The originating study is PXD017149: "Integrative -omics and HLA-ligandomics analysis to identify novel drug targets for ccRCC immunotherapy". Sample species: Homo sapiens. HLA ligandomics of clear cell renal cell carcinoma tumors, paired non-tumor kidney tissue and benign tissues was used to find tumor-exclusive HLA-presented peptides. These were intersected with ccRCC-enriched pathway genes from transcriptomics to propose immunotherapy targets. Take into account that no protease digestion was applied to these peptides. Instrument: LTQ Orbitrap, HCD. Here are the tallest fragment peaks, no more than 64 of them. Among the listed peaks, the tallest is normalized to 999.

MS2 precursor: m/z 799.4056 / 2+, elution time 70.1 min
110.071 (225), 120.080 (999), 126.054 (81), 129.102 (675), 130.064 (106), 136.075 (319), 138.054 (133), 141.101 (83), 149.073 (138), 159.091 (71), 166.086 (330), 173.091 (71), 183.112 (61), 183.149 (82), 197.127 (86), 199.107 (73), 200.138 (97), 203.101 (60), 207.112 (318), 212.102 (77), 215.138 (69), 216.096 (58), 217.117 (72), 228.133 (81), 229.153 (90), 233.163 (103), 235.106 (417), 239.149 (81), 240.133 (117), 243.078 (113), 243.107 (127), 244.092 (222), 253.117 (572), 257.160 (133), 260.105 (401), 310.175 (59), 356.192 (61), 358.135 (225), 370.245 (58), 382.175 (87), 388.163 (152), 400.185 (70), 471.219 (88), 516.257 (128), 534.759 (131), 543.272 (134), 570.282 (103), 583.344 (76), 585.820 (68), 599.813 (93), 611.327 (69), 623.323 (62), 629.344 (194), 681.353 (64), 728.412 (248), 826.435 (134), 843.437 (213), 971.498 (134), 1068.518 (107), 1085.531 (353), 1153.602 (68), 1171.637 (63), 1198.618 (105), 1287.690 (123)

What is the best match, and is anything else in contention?
MQQKLVDQNIFSF, 0.99

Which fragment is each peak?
{"120.080": "F immonium", "253.117": "y2", "235.106": "y2-H2O", "260.105": "b2", "1085.531": "b9", "166.086": "y1", "728.412": "b6", "358.135": "internal-DQN", "244.092": "internal-DQ", "843.437": "b7", "629.344": "b5", "388.163": "b3", "543.272": "b9²⁺", "971.498": "b8", "257.160": "internal-QK", "534.759": "b9-NH3²⁺", "516.257": "b4", "243.107": "internal-QN", "243.078": "b2-NH3", "1068.518": "b9-NH3", "1198.618": "b10", "200.138": "internal-NI-CO", "599.813": "b10²⁺", "471.219": "internal-DQNI", "382.175": "y3-H2O", "228.133": "internal-NI", "400.185": "y3", "611.327": "b5-H2O", "356.192": "b6-NH3²⁺", "370.245": "internal-QKL", "216.096": "internal-DQ-CO"}

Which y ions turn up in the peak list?
y1, y2 and y3.

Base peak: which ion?
Ion: F immonium. m/z: 120.080. Corresponds to the immonium ion of phenylalanine.

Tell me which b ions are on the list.
b2, b3, b4, b5, b6, b7, b8, b9 and b10.